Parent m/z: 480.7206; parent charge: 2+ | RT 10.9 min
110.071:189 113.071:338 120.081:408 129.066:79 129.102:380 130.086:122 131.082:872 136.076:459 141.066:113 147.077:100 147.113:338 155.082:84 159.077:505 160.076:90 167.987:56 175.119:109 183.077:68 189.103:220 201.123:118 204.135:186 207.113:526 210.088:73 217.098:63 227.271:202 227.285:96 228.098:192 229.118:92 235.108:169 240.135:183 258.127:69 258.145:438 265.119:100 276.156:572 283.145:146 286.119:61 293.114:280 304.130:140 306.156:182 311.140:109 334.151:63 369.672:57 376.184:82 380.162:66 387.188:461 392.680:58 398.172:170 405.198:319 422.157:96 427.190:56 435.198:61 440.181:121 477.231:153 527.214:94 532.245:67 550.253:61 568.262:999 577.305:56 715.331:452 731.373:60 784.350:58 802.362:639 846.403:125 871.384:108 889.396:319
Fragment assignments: 147.113 is y1 +K, 276.156 is y2 +E, 405.198 is y3 +E, 568.262 is y4 +Y, 715.331 is y5 +F, 802.362 is y6 +S, 889.396 is y7 +S, 159.077 is b2 +AS, 129.102 is y1-H2O, 130.086 is y1-NH3, 258.145 is y2-H2O, 387.188 is y3-H2O, 550.253 is y4-H2O, 784.350 is y6-H2O, 392.680 is y6-H2O++, 871.384 is y7-H2O, 141.066 is b2-H2O, 228.098 is b3-H2O, 131.082 is a2, 207.113 is int(SF-CO), 217.098 is int(SF-H2O), 235.108 is int(SF), 265.119 is int(YE-CO), 283.145 is int(FY-CO), 293.114 is int(YE), 311.140 is int(FY), 380.162 is int(SFY-H2O), 398.172 is int(SFY), 422.157 is int(YEE), 440.181 is int(FYE), 527.214 is int(SFYE), 120.081 is imm(F), 136.076 is imm(Y)
Possible peptides:
#1 ASSFYEEK (99%)
Modified residues: none
Elemental formula: C43H61N9O16
Mass error: +3.1 ppm
Measured neutral mass: 959.427 Da

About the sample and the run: The peptides result from digestion with trypsin. Precursors were fragmented using HCD.